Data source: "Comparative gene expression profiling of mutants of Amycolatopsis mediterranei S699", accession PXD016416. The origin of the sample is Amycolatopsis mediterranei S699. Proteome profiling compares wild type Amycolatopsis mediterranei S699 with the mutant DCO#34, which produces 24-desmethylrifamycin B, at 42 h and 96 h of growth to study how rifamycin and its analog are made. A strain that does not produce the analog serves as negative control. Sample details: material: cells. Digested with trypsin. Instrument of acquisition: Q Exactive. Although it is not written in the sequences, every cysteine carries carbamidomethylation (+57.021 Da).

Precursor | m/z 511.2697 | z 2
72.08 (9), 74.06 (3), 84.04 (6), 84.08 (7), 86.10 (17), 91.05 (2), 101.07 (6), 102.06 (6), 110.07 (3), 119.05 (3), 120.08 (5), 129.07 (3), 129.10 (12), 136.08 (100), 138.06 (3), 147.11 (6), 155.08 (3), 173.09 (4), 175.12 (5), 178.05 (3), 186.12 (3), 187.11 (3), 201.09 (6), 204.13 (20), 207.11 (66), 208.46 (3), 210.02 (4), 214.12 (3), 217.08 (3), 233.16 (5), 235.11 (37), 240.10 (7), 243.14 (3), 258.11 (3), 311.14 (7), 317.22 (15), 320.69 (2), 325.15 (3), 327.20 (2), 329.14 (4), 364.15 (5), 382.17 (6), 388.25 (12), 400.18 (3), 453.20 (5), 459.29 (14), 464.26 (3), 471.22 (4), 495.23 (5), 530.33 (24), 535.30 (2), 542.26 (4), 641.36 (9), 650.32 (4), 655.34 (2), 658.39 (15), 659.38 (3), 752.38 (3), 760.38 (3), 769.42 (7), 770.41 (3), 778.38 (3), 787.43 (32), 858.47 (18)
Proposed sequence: YAEQAAALGK
Confidence: 0.99
Alternative assignments: none
Mods: none
Chemical formula: C45H72N12O15
Theoretical neutral mass: 1020.5240 Da
Error: +0.8 ppm
Share of listed intensity explained: 81%
Bond coverage: 9 of 9
Protein match: Cytokinin riboside 5'-monophosphate phosphoribohydrolase (RAM_05300, A0A9R0NRZ2)
Residues: 18-27
Organism: Amycolatopsis mediterranei
Neutral mass: 1020.525 Da
Residues whose order the peaks leave open: none
Ions assigned:
136.08	immonium Y
207.11	a2+
235.11	b2+
787.43	y8+
530.33	y6+
204.13	y2+
858.47	y9+
86.10	immonium L/I
658.39	y7+
317.22	y3+
459.29	y5+
129.10	y1-H2O+
388.25	y4+
641.36	y7-NH3+
240.10	int(EQ-H2O)
84.08	immonium K-NH3
769.42	y8-H2O+
311.14	int(AEQ-H2O)
201.09	int(AE)
84.04	immonium E-H2O
101.07	immonium Q
147.11	y1+
102.06	immonium E
364.15	b3+
329.14	int(AEQ)
173.09	int(AE-CO)
186.12	y2-H2O+
258.11	int(EQ)
214.12	int(AAA)
400.18	int(AEQA)
770.41	y8-NH3+
187.11	y2-NH3+
327.20	int(AAAL)